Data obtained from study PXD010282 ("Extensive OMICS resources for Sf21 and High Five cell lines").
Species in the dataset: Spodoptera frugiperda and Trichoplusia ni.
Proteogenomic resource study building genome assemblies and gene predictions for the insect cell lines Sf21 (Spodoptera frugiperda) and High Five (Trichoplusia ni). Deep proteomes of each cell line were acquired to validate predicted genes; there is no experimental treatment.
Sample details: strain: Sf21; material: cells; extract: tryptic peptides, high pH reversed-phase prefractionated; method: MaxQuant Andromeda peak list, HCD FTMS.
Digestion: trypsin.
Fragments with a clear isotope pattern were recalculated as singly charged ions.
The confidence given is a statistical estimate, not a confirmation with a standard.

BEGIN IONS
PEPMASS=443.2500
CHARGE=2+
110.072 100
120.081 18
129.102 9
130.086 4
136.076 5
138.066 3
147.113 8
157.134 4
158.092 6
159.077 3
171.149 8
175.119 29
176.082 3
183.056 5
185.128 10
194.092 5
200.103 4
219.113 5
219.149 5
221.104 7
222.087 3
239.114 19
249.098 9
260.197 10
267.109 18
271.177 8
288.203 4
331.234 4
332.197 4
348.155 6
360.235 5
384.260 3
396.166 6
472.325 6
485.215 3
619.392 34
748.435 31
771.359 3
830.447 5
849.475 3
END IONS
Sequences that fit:
1. HEFALLR	0.99
Mods: none; Chemical formula: C41H64N12O10; Precursor error: -1.6 ppm; Bonds covered: 6 of 6; Precursor neutral mass: 884.485 Da; Order taken from the database: none
Marked peaks:
175.119: y1
288.203: y2
472.325: y4
619.392: y5
748.435: y6
267.109: b2
485.215: b4
158.092: y1-NH3
271.177: y2-NH3
384.260: y3-NH3
249.098: b2-H2O
396.166: b3-H2O
239.114: a2
157.134: AL-CO internal
185.128: AL internal
219.113: FA internal
332.197: FAL internal
348.155: EFA internal
110.072: immonium H
120.081: immonium F